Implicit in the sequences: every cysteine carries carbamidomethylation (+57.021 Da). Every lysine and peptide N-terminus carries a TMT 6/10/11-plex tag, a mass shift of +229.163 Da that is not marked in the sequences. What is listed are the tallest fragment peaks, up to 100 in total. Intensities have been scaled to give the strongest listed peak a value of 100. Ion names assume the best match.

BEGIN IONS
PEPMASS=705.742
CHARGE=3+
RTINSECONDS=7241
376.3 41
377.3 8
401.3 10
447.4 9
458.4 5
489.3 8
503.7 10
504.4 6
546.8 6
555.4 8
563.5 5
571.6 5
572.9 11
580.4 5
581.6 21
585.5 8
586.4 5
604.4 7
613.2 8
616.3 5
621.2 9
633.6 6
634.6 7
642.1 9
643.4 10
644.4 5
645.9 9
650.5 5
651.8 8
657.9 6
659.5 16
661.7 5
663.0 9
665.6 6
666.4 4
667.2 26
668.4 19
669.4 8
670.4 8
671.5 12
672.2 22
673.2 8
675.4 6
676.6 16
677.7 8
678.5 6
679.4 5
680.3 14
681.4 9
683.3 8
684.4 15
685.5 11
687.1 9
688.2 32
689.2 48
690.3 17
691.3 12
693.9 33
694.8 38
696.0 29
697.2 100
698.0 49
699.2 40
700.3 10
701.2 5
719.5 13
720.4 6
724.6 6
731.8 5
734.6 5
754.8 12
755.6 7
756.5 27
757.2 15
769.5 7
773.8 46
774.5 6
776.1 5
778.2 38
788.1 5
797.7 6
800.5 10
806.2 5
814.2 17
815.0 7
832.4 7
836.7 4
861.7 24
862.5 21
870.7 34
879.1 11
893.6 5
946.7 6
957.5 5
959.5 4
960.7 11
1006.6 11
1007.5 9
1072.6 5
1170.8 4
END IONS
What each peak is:
376.3  y1+
377.3  y1+ iso1
447.4  b7++
458.4  b2+
489.3  y2+
503.7  b8++
555.4  b3+ or y7++
585.5  b9++
604.4  y3+
650.5  b4-H2O+
719.5  y4+
720.4  y4+ iso1
724.6  y11++
756.5  b12++
814.2  b13++
832.4  y5+
870.7  b14++
879.1  y14++
893.6  b7+
946.7  y6+
1006.6  b8+
1007.5  b8+ iso1
Hits:
#1 EVPLPAGIYNLDDLK: 0.99
Chemical formula: C92[13C]8H161N19[15N]2O28
Monoisotopic mass: 2114.2029 Da
Matched intensity: 20%
Backbone bonds with an ion: 11 of 14
From protein: General transcription and DNA repair factor IIH helicase subunit XPD (ERCC2, P18074)
Position in protein: 167-181
Organism: Homo sapiens
Stretches of unproven order: P3-L4, P5-G7

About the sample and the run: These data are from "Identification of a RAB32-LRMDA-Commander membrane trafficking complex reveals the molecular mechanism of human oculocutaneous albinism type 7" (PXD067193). The sample material stems from Homo sapiens. Recorded for this sample: material: GFP-trap pulldown from cultured cells; treatment: GFP-trap pull-down; method: TMT 10plex, high-pH fractionated, SPS-MS3, Proteome Discoverer result file. Proteolytic enzyme: trypsin. The technique used to fragment the peptides was CID. The fragment scans are low resolution (about ±0.5 m/z).